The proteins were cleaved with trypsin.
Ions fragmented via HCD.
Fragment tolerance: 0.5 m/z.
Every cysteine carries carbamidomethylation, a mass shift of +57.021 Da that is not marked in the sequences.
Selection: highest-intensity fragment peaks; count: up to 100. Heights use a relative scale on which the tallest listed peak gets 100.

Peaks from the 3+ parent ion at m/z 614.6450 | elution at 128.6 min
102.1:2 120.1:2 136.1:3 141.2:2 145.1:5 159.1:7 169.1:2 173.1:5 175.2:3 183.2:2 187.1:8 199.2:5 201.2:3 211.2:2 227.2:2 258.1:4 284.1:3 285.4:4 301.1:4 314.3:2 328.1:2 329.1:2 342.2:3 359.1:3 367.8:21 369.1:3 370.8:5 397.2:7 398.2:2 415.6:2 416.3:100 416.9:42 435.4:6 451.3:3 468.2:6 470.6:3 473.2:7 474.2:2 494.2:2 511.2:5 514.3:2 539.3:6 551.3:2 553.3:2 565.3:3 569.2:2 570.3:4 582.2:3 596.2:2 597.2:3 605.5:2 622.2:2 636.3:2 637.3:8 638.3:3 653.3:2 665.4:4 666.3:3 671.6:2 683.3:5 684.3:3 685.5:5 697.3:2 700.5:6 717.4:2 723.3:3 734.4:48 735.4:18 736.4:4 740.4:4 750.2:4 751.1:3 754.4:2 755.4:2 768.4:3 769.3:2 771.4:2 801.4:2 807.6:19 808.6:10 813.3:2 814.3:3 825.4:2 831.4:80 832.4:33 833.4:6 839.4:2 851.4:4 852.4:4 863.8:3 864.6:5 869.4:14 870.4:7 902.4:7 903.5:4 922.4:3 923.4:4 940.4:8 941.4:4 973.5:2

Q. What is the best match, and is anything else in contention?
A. TAWNPLGEAAPPGELYR - 99%

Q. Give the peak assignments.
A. 136.1 imm(Y) | 145.1 a2 | 159.1 imm(W) | 173.1 b2 | 175.2 y1 | 359.1 b3 | 367.8 y6(2+) | 416.3 y7(2+) | 451.3 y3 | 473.2 b4 | 474.2 b4 isotope | 553.3 b5-NH3 | 570.3 b5 | 637.3 y5 | 638.3 y5 isotope | 665.4 b6-H2O | 683.3 b6 | 684.3 b6 isotope | 685.5 y13(2+) | 734.4 y6 | 735.4 y6 isotope | 740.4 b7 | 831.4 y7 | 832.4 y7 isotope | 851.4 b8-H2O | 869.4 b8 | 870.4 b8 isotope | 902.4 y8 | 903.5 y8 isotope | 940.4 b9 | 941.4 b9 isotope | 973.5 y9